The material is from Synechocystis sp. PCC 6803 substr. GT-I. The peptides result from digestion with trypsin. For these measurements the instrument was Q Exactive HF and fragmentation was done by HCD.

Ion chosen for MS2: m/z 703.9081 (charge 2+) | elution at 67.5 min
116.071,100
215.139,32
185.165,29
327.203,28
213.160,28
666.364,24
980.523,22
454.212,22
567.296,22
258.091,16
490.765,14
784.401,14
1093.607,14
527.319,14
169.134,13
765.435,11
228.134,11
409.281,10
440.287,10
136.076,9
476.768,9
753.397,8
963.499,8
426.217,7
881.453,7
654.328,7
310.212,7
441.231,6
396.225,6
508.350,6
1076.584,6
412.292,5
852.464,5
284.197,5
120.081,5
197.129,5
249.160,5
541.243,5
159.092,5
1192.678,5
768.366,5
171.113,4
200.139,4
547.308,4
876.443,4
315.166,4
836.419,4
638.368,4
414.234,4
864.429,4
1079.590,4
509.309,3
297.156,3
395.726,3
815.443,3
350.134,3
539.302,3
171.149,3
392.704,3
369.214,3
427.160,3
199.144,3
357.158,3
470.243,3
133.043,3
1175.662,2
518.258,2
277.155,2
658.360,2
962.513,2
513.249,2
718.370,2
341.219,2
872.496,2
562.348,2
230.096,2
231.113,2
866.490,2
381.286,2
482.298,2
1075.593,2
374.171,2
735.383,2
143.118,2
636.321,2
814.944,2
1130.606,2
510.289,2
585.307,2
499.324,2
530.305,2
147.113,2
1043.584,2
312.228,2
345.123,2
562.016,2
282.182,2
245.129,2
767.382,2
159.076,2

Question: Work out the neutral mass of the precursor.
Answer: The neutral mass is 1405.802 Da, from (m/z − 1.00728) × 2.

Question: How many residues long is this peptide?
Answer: The peptide has 13 residues.

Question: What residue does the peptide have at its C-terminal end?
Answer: Proline, written P.

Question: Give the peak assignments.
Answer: 116.07 (y1) | 133.04 (Imm-C(cam)) | 171.15 (internal VV-CO) | 185.17 (a2) | 197.13 (y2-H2O) | 199.14 (internal VV) | 200.14 (internal IN-CO) | 213.16 (b2) | 215.14 (y2) | 228.13 (internal IN) | 230.10 (internal PC[Carbamidomethyl]-CO) | 258.09 (internal PC[Carbamidomethyl]) | 297.16 (internal NLS-H2O) | 310.21 (internal PVL) | 312.23 (internal VLV) | 315.17 (internal NLS) | 327.20 (b3) | 341.22 (internal INL) | 345.12 (internal SPC[Carbamidomethyl]) | 357.16 (internal C[Carbamidomethyl]PV) | 409.28 (y4-H2O) | 412.29 (a4) | 440.29 (b4) | 454.21 (internal PC[Carbamidomethyl]PV) | 470.24 (internal C[Carbamidomethyl]PVL) | 499.32 (a5) | 508.35 (internal PVLVV) | 509.31 (b5-H2O) | 510.29 (b5-NH3) | 527.32 (b5) | 567.30 (internal PC[Carbamidomethyl]PVL) | 666.36 (internal PC[Carbamidomethyl]PVLV) | 767.38 (b7-NH3) | 784.40 (b7) | 864.43 (b8-NH3) | 881.45 (b8) | 962.51 (b9-H2O) | 963.50 (b9-NH3) | 980.52 (b9) | 1075.59 (b10-H2O) | 1076.58 (b10-NH3) | 1093.61 (b10) | 1192.68 (b11)

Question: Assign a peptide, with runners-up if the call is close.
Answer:
#1 VINLSPC[Carbamidomethyl]PVLVVP, 99%